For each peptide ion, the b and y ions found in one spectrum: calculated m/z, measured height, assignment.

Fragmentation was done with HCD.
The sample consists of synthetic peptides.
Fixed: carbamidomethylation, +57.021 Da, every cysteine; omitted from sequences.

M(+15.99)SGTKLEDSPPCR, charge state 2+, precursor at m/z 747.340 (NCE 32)
175.12[6] = y1, 235.07[13] = b2, 393.14[13] = b4, 432.20[9] = y3, 529.26[34] = y4
551.27[12] = y9^2, 616.29[100] = y5, 630.31[12] = y11^2, 673.82[13] = y12^2, 731.31[25] = y6
860.36[49] = y7, 878.39[17] = b8, 973.44[64] = y8, 1101.54[17] = y9, 1202.58[10] = y10

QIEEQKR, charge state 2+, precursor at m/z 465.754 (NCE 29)
175.12[30] = y1, 242.15[5] = b2, 280.66[5] = y4^2, 303.21[14] = y2, 345.18[11] = y5^2
401.72[3] = y6^2, 431.27[24] = y3, 560.32[30] = y4, 689.36[100] = y5, 802.44[8] = y6

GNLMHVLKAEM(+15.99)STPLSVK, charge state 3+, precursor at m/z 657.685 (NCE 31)
147.11[70] = y1, 172.07[95] = b2, 246.18[18] = y2, 272.18[2] = y5^2, 285.16[100] = b3
333.21[34] = y3, 416.20[11] = b4, 482.77[9] = b9^2, 543.35[66] = y5, 547.29[14] = b10^2
553.26[30] = b5, 603.82[18] = y11^2, 644.40[16] = y6, 652.32[50] = b6, 660.37[30] = y12^2
709.90[30] = y13^2, 714.85[11] = b13^2, 731.43[39] = y7, 765.41[39] = b7, 778.43[82] = y14^2
819.92[5] = b15^2, 843.95[23] = y15^2, 863.44[5] = b16^2, 878.47[16] = y8, 1007.51[18] = y9
1078.54[20] = y10, 1206.64[9] = y11, 1319.72[5] = y12

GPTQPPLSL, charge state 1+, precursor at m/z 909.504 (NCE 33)
155.08[3] = b2, 219.13[1] = y2, 256.13[3] = b3, 384.19[3] = b4, 429.27[10] = y4
481.24[2] = b5, 526.32[100] = y5, 691.38[2] = b7, 778.41[1] = b8

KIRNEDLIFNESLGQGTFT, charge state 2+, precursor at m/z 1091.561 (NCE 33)
120.07[2] = y1, 242.19[2] = b2, 267.13[40] = y2, 368.18[7] = y3, 398.29[12] = b3
425.20[10] = y4, 512.33[8] = b4, 553.26[16] = y5, 565.32[5] = b9^2, 610.28[30] = y6
622.34[12] = b10^2, 641.37[20] = b5, 686.86[21] = b11^2, 723.37[14] = y7, 730.38[33] = b12^2
756.40[99] = b6, 786.92[12] = b13^2, 810.40[9] = y8, 815.43[13] = b14^2, 869.48[50] = b7
879.46[30] = b15^2, 907.97[17] = b16^2, 939.44[2] = y9, 958.50[15] = b17^2, 982.57[100] = b8
1032.03[10] = b18^2, 1053.48[3] = y10, 1129.64[44] = b9, 1200.55[3] = y11, 1243.68[19] = b10
1372.72[23] = b11, 1459.75[6] = b12, 1572.84[5] = b13

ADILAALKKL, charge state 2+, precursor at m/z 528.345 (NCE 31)
132.10[11] = y1, 187.07[18] = b2, 260.20[28] = y2, 300.16[78] = b3, 378.77[16] = y7^2
388.29[22] = y3, 413.24[20] = b4, 435.31[25] = y8^2, 484.28[10] = b5, 492.83[14] = y9^2
501.38[15] = y4, 555.31[9] = b6, 572.41[37] = y5, 643.45[100] = y6, 756.53[74] = y7
869.62[11] = y8

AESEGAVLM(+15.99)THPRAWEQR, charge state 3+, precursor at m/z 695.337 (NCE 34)
175.12[63] = y1, 201.09[100] = b2, 288.12[16] = b3, 303.18[55] = y2, 471.75[27] = y7^2
540.28[22] = y8^2, 590.80[24] = y9^2, 664.32[35] = y10^2, 720.86[57] = y11^2, 770.40[45] = y12^2
805.91[24] = y13^2, 834.43[78] = y14^2, 898.95[18] = y15^2, 942.46[67] = y16^2

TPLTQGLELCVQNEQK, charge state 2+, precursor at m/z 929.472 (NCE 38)
147.11[22] = y1, 199.11[100] = b2, 312.19[75] = b3, 404.21[10] = y3, 413.24[54] = b4
518.26[43] = y4, 541.30[16] = b5, 646.32[42] = y5, 745.38[17] = y6, 905.41[38] = y7
1018.50[21] = y8, 1147.54[16] = y9, 1317.65[22] = y11

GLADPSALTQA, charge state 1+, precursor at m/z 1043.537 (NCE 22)
503.28[5] = y5, 612.30[35] = b7, 687.37[63] = y7, 725.38[100] = b8, 802.39[17] = y8
826.43[66] = b9, 873.43[8] = y9, 954.49[69] = b10

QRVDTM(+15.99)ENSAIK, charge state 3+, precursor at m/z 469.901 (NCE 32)
147.11[100] = y1, 250.13[5] = b4^2, 260.20[39] = y2, 285.17[15] = b2, 300.66[7] = b5^2
331.23[17] = y3, 374.18[4] = b6^2, 404.70[5] = y7^2, 418.27[43] = y4, 438.70[3] = b7^2
455.22[10] = y8^2, 499.26[96] = b4, 532.31[54] = y5, 539.24[10] = b9^2, 600.31[78] = b5
640.32[4] = y11^2, 661.35[81] = y6, 747.35[18] = b6, 808.39[10] = y7, 876.39[4] = b7
909.43[2] = y8, 1148.50[2] = b10

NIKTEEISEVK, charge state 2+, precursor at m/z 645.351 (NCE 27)
147.11[17] = y1, 228.13[25] = b2, 246.18[30] = y2, 457.28[6] = b4, 462.26[12] = y4
531.79[96] = y9^2, 575.34[9] = y5, 588.33[15] = y10^2, 704.38[11] = y6, 715.36[6] = b6
828.45[7] = b7, 833.43[24] = y7, 934.47[100] = y8, 1044.52[20] = b9, 1062.57[90] = y9
1143.59[10] = b10

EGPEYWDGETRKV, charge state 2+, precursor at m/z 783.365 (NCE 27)
187.07[4] = b2, 246.18[6] = y2, 284.12[9] = b3, 402.28[5] = y3, 413.17[16] = b4
495.75[2] = y8^2, 503.33[21] = y4, 576.23[19] = b5, 577.29[15] = y9^2, 632.37[3] = y5
641.81[3] = y10^2, 689.39[71] = y6, 690.33[76] = y11^2, 718.84[50] = y12^2, 724.83[17] = b12^2
762.31[8] = b6, 804.42[60] = y7, 877.34[13] = b7, 990.50[100] = y8, 1063.40[2] = b9
1153.56[40] = y9, 1282.61[5] = y10, 1320.55[3] = b11, 1379.66[3] = y11